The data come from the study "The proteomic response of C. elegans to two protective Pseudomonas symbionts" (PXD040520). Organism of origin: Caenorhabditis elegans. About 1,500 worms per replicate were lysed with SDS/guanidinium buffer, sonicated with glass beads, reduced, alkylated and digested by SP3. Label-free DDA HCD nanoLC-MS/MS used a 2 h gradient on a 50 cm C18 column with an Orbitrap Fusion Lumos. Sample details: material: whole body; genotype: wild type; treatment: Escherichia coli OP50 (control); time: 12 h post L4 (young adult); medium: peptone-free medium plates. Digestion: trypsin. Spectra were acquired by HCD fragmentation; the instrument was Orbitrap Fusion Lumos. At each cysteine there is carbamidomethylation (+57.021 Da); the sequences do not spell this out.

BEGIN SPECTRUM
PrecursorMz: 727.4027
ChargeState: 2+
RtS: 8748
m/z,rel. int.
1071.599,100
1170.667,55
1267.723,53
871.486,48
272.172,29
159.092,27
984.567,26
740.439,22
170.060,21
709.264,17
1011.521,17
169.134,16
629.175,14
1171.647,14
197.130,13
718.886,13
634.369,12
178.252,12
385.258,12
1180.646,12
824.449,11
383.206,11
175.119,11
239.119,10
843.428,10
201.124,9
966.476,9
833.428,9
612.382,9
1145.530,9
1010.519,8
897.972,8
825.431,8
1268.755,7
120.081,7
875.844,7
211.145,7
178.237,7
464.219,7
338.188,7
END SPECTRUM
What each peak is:
mz,ion
175.12,y1 +R
272.17,y2 +P
385.26,y3 +L
612.38,y5 +NL
740.44,y6 +Q
871.49,y7 +M
984.57,y8 +L
1071.60,y9 +S
1170.67,y10 +V
1267.72,y11 +P
634.37,y11^2+
383.21,b3 +WPV
718.89,prec-NH3^2+
169.13,int(PV-CO)
197.13,int(PV)
201.12,int(SL)
211.15,int(LP)
159.09,imm W
Putative peptide: WPVSLMQNLLPR, probability 99%
Modified residues: none | Molecular formula: C67H108N18O16S | Share of listed intensity explained: 67% | Species: Caenorhabditis elegans